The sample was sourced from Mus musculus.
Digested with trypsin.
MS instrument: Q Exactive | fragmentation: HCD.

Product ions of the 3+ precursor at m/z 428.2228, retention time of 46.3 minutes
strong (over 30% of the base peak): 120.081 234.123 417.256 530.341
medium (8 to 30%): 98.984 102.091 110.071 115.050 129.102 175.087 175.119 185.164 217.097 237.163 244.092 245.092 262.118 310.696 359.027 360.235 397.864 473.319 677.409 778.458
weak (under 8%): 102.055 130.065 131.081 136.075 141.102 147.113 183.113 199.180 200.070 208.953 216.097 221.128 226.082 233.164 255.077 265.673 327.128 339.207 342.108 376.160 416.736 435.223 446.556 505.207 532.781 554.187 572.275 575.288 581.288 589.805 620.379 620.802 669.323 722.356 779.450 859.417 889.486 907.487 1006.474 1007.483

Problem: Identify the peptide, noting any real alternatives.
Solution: NFNETFLK[GG]R (prob. 99%)

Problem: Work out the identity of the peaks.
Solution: 102.055 immonium E | 120.081 immonium F | 175.119 y1 | 216.097 int. NE-CO | 226.082 int. NE-H2O | 234.123 a2 | 244.092 int. NE | 245.092 b2-NH3 | 262.118 b2 | 265.673 y3 2+ | 339.207 y4 2+ | 376.160 b3 | 417.256 y2 | 505.207 b4 | 530.341 y3 | 677.409 y4 | 778.458 y5 | 889.486 y6-H2O